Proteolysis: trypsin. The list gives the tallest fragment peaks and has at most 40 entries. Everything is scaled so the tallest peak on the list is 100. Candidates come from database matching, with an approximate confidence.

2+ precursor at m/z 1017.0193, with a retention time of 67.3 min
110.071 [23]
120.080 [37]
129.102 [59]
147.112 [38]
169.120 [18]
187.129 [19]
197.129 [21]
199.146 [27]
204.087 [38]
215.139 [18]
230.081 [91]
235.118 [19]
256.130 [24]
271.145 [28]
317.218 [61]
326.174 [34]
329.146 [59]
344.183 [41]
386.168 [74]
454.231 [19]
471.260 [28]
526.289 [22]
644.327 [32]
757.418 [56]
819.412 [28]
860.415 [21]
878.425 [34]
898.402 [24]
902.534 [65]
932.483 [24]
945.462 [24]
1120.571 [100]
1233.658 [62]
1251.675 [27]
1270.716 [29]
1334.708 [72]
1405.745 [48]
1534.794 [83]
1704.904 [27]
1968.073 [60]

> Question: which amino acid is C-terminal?
Lysine, i.e. K.

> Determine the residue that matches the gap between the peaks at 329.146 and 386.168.
The observed gap, 57.022, agrees with the residue mass of glycine (G), 57.021.

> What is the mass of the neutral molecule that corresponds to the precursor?
Evaluating 2 × (m/z − 1.00728) gives 2032.024 Da.

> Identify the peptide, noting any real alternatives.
{"NDVGIEATLTSIEDVTVEK": 0.99}

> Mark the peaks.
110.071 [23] ?
120.080 [37] ?
129.102 [59] y1-H2O
147.112 [38] y1
169.120 [18] ?
187.129 [19] ?
197.129 [21] int(TL-H2O)
199.146 [27] ?
204.087 [38] ?
215.139 [18] int(TL)
230.081 [91] b2
235.118 [19] ?
256.130 [24] ?
271.145 [28] ?
317.218 [61] ?
326.174 [34] ?
329.146 [59] b3
344.183 [41] ?
386.168 [74] b4
454.231 [19] ?
471.260 [28] ?
526.289 [22] ?
644.327 [32] ?
757.418 [56] ?
819.412 [28] y7
860.415 [21] ?
878.425 [34] ?
898.402 [24] ?
902.534 [65] ?
932.483 [24] y8
945.462 [24] ?
1120.571 [100] y10
1233.658 [62] y11
1251.675 [27] ?
1270.716 [29] ?
1334.708 [72] y12
1405.745 [48] y13
1534.794 [83] y14
1704.904 [27] y16
1968.073 [60] ?

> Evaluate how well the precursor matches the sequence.
The calculated value is m/z 1017.0179, and the resulting error is +1.4 ppm.

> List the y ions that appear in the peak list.
y1, y7, y8, y10, y11, y12, y13, y14 and y16.

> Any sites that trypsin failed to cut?
None.